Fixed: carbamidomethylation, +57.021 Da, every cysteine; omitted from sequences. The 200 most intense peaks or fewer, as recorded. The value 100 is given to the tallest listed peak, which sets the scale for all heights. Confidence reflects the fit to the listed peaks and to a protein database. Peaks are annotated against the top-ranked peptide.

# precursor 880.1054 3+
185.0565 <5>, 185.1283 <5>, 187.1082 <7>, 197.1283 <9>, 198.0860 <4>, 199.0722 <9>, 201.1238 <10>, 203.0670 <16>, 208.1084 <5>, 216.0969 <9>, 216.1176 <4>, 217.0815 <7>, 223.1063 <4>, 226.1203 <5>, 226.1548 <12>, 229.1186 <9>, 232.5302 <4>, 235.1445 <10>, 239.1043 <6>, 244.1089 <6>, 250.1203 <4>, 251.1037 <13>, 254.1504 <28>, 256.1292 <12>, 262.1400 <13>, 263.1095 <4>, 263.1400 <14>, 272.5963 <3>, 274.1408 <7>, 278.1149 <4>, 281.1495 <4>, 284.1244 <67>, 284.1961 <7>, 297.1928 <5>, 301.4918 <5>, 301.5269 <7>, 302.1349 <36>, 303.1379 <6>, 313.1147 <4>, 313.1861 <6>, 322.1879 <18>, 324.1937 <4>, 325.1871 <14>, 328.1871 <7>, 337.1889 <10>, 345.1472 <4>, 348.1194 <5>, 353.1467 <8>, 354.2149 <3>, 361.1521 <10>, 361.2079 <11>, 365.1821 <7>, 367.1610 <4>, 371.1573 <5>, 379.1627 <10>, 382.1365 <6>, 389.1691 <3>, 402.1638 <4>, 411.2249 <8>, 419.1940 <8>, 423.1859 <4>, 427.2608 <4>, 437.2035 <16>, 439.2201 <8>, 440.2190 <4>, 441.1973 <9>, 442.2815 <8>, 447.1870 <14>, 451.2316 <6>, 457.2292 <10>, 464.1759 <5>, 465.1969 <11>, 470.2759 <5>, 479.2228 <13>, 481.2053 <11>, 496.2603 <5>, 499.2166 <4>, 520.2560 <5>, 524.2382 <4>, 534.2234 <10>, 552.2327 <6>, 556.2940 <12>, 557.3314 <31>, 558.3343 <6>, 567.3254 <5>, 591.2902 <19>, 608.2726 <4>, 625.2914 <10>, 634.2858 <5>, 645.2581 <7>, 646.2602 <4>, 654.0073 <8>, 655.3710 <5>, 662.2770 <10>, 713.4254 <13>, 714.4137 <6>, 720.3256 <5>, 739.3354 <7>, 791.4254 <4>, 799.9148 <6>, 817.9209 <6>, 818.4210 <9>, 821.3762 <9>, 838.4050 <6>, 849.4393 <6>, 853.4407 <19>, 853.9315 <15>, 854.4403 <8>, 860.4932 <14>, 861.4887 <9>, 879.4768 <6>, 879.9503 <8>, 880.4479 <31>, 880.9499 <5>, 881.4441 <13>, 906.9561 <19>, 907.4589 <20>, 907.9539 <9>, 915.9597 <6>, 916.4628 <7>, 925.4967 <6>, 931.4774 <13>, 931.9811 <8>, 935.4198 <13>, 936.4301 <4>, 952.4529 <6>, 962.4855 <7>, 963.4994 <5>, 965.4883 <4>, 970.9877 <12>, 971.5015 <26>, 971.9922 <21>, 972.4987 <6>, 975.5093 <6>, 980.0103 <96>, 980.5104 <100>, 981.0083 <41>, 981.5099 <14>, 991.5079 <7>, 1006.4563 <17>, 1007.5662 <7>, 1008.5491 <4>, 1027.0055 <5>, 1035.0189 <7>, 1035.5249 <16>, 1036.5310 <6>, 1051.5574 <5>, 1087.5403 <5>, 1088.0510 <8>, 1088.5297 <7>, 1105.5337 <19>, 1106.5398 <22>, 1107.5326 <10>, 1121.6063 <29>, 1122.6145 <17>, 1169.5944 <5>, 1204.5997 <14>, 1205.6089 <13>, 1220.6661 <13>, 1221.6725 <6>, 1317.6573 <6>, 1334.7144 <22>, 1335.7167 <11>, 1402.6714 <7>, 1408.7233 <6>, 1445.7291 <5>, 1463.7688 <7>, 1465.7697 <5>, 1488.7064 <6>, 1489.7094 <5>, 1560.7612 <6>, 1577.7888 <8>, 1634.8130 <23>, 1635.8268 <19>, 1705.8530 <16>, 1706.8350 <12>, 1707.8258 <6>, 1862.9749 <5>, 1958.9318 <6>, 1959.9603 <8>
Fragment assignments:
ion	m/z
y2	262.1400
y3	361.2079
y5	557.3314
y6	713.4254
y7	860.4932
y8	1007.5662
y9	1121.6063
y10	1220.6661
y11	1334.7144
y12	1463.7688
y13	1577.7888
y14	1634.8130
y14++	817.9209
y15	1705.8530
y15++	853.4407
y17++	931.4774
y18++	980.0103
y20++	1087.5403
b2	203.0670
b3	302.1349
b4	465.1969
b5	552.2327
y12-H2O	1445.7291
y13-NH3	1560.7612
y18-H2O++	970.9877
y18-NH3++	971.5015
y19-H2O++	1035.0189
y19-NH3++	1035.5249
b2-H2O	185.0565
b3-H2O	284.1244
b4-H2O	447.1870
b5-H2O	534.2234
b6-H2O	662.2770
a3	274.1408
a4	437.2035
a5	524.2382
int(SV)	187.1082
int(PV)	197.1283
int(SQ-H2O)	198.0860
int(SQ)	216.0969
int(YS-CO)	223.1063
int(QP)	226.1203
int(VY-CO)	235.1445
int(YS)	251.1037
int(PGV)	254.1504
int(VY)	263.1400
int(PGVA)	325.1871
int(YSQ-H2O)	361.1521
int(YSQ)	379.1627
int(PVVD)	411.2249
b3 isotope	303.1379
y5 isotope	558.3343
y14++ isotope	818.4210
y7 isotope	861.4887
y17++ isotope	931.9811
y18++ isotope	980.5104
y18++ 2nd isotope	981.0083
y18++ 3rd isotope	981.5099
y20++ isotope	1088.0510
y9 isotope	1122.6145
y10 isotope	1221.6725
y11 isotope	1335.7167
y14 isotope	1635.8268
Sequence: N[+0.9840]SVYSQPGVAGNENVNFFRPVVDK
How sure: 0.98
Elemental formula: C117H176N32O38 | Theoretical neutral mass: 2637.2823 Da | Matched intensity: 53% | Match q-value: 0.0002 | Precursor neutral mass: 2637.294 Da | Residues the ladder does not order: N1-S2, G8-V9, P20-V21, D23-K24

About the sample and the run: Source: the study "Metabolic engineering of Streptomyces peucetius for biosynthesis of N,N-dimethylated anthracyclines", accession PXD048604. Sample from Streptomyces peucetius subsp. caesius. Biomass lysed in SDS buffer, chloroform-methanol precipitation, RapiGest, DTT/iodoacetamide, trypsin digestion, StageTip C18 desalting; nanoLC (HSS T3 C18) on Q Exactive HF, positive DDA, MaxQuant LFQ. Digested with trypsin. Note that the data were acquired on Q Exactive HF with HCD fragmentation.